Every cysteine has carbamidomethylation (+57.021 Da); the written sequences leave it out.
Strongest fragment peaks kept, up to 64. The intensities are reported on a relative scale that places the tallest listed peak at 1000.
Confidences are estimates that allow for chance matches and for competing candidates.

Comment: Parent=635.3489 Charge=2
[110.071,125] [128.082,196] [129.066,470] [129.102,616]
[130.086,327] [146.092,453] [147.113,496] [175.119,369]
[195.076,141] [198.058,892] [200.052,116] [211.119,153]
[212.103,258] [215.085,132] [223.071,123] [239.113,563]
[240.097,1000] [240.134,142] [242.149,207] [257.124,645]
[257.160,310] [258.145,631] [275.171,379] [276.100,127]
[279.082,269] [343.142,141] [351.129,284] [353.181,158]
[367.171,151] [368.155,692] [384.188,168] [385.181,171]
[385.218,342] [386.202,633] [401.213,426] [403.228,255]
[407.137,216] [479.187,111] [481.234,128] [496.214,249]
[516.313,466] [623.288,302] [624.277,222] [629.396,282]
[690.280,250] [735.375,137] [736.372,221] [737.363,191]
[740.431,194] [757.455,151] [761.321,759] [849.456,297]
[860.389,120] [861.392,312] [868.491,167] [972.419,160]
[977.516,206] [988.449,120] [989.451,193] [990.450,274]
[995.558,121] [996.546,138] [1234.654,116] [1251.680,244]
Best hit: QQQQQLLQQK
Conf.: tentative
Lower-ranked matches: QQQQQILQQK - tentative
The I/L forms fit the peaks equally well.
Neutral mass: 1268.683 Da
Peak assignments (top candidate): y1-H2O 129.102, y1-NH3 130.086, y1 147.113, b2-H2O 239.113, b2-NH3 240.097, internal-QL 242.149, b2 257.124, y2-H2O 257.160, y2-NH3 258.145, y2 275.171, b3-H2O 367.171, b3-NH3 368.155, b3 385.181, y3-H2O 385.218, y3-NH3 386.202, y3 403.228, b4-NH3 496.214, y4 516.313, b5-H2O 623.288, b5-NH3 624.277, y5 629.396, b6-H2O 736.372, b6-NH3 737.363, y6-NH3 740.431, y6 757.455, b7-H2O 849.456, y7-NH3 868.491, b8-H2O 977.516, y8-NH3 996.546

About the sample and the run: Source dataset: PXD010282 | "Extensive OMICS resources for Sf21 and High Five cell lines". Species listed for the study: Spodoptera frugiperda and Trichoplusia ni. Conditions of this sample: strain: Sf21; material: cells; extract: tryptic peptides, high pH reversed-phase prefractionated; method: MaxQuant Andromeda peak list, HCD FTMS. Proteolysis: trypsin. Processing: isotope clusters collapsed and converted to charge 1; other peaks left as measured.